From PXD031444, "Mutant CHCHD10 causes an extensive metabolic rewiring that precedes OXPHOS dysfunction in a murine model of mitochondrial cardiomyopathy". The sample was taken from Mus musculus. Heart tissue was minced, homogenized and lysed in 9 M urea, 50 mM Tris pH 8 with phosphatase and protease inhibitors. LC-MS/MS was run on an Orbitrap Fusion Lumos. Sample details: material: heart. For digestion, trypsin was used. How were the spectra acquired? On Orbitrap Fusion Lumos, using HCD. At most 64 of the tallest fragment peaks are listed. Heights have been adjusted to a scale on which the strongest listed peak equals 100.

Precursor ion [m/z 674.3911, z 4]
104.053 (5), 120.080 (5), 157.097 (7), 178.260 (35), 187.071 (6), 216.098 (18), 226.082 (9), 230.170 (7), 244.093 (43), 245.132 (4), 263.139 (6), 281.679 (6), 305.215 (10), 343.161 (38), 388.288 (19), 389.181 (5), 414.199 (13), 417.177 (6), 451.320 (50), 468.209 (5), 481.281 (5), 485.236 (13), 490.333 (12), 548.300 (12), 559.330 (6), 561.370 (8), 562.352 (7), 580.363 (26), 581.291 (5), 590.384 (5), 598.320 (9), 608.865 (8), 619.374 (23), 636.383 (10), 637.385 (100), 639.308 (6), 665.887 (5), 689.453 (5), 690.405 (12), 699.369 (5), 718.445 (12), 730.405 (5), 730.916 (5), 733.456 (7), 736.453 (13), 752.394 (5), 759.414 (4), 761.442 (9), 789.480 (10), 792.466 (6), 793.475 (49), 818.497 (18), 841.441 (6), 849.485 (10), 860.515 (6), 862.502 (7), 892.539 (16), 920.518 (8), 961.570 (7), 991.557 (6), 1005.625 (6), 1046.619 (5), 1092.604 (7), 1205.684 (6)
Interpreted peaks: 451.320 is y1 +K[+304.2071] | 580.363 is y2 +E | 637.385 is y3 +G | 736.453 is y4 +V | 793.475 is y5 +G | 892.539 is y6 +V | 1005.625 is y7 +I | 244.093 is b2 +NE | 343.161 is b3 +V | 414.199 is b4 +A | 485.236 is b5 +A | 598.320 is b6 +L | 699.369 is b7 +T | 841.441 is b9 +AA | 665.887 is b11(2+) +GK[+304.2071] | 730.405 is b12(2+) +E | 562.352 is y2-H2O | 281.679 is y2-H2O(2+) | 619.374 is y3-H2O | 718.445 is y4-H2O | 226.082 is b2-H2O | 468.209 is b5-NH3 | 581.291 is b6-NH3 | 752.394 is b8-H2O | 216.098 is a2 | 157.097 is internal-VG | 187.071 is internal-GE | 245.132 is internal-MI | 490.333 is internal-GK[+304.2071] | 561.370 is internal-AGK[+304.2071] | 792.466 is internal-K[+304.2071]EVM | 104.053 is immonium M | 305.215 is intact tag
Candidate: NEVAALTAAGK[+304.2071]EVMIVGVGEK[+304.2071]
Reliability: 99%
PTMs: a TMTpro tag on K11 and a TMTpro tag on K21
Calculated mass: 2693.5283 Da
Mass error: +2.6 ppm
Intensity explained: 67%
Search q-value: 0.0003
Source protein: ATP synthase F(1) complex subunit gamma, mitochondrial (Atp5f1c, Q91VR2)
Taxon: Mus musculus
Observed mass: 2693.535 Da
Stretches of unproven order: N1-E2, G10-K11, V13-M14